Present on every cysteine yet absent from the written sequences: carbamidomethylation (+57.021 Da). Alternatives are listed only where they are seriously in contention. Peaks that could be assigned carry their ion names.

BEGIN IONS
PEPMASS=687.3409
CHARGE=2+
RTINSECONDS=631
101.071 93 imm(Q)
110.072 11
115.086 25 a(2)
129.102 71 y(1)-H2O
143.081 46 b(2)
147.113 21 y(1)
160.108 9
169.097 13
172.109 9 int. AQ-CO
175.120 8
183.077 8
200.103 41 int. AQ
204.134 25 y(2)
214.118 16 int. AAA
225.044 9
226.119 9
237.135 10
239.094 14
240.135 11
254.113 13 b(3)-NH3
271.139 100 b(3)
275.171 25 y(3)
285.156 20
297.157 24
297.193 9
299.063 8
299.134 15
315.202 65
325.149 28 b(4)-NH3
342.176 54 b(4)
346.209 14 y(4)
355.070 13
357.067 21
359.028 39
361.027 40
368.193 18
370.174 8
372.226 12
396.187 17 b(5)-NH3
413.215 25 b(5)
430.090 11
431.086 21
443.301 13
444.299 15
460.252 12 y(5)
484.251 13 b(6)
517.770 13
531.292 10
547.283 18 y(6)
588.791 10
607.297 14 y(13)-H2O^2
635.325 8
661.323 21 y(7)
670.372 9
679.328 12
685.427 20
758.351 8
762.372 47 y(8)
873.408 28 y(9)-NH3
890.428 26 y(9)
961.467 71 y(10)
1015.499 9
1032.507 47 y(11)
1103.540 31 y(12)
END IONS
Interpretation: AAQAAAQTNSNAAGK (prob. 0.99)
Modified residues: none
Chemical formula: C54H92N20O22
Calculated mass: 1372.6695 Da
Backbone bonds with an ion: 13 of 14
Protein: SERPINE1 mRNA-binding protein 1 (SERBP1, Q8NC51)
Protein positions: 54-68

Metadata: Sample source (organism): Homo sapiens. Sample conditions: run type: fraction series; strain: MHCC97H; material: cells; health: hepatocellular carcinoma; method: Q Exactive, data-dependent LC-MS/MS. Fragmentation used: HCD.